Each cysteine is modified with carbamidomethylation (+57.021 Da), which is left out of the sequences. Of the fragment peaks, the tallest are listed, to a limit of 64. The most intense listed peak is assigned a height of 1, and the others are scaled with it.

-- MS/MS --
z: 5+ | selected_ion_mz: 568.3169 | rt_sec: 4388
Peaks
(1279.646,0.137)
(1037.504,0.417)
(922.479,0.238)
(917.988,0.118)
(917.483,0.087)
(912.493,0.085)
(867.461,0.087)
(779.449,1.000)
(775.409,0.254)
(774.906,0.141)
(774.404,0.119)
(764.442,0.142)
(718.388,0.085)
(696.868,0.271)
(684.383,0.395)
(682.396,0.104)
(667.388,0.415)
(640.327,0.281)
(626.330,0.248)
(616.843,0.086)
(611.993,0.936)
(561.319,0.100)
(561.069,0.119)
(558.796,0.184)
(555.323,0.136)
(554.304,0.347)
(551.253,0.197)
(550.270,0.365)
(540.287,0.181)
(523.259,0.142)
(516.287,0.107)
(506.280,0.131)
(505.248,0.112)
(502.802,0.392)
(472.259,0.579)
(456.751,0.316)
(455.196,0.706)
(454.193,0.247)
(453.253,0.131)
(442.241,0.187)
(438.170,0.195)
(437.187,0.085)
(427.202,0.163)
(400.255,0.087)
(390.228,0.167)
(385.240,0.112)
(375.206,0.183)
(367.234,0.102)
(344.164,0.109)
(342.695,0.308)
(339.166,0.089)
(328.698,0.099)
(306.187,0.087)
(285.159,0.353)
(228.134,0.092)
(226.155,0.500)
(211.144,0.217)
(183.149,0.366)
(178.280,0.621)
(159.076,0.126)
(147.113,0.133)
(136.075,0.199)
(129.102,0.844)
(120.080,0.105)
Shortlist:
1. TGKLFHIDFGYILGRDPKPLPPPMK | almost certain
PTMs: none
Chemical formula: C135H209N33O32S
Mass error: +0.7 ppm
Explained intensity: 55%
Backbone bonds with an ion: 14 of 24
Source protein: Phosphatidylinositol 3-kinase catalytic subunit type 3 (PIK3C3, Q8NEB9)
Protein positions: 754-778
Organism: Homo sapiens
Identified fragments: {"imm. F": 120.080, "y1-H2O": 129.102, "imm. Y": 136.075, "y1": 147.113, "b2": 159.076, "internal PL-CO": 183.149, "internal PL": 211.144, "internal PK": 226.155, "y5++": 285.159, "b6++": 342.695, "y3": 375.206, "y7++": 390.228, "b4": 400.255, "internal LGRD": 442.241, "b8++": 456.751, "y4": 472.259, "y9++": 502.802, "b10++": 558.796, "b16+++": 611.993, "b11++": 640.327, "y6": 682.396, "b6": 684.383, "b12++": 696.868, "y7": 779.449, "b8": 912.493, "b16++": 917.483, "b16++ M+1": 917.988, "b11": 1279.646}

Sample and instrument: The sample originates from Homo sapiens. Sample conditions: material: SDS-PAGE gel band of crosslinked product (~126 kDa); treatment: crosslinking with Rab5a(Q79L)-GTP carrying BrCO6K at position 84; crosslinking partner: VPS34 alone. Peptides were generated by digestion with trypsin. Acquisition instrument: Orbitrap Fusion Lumos.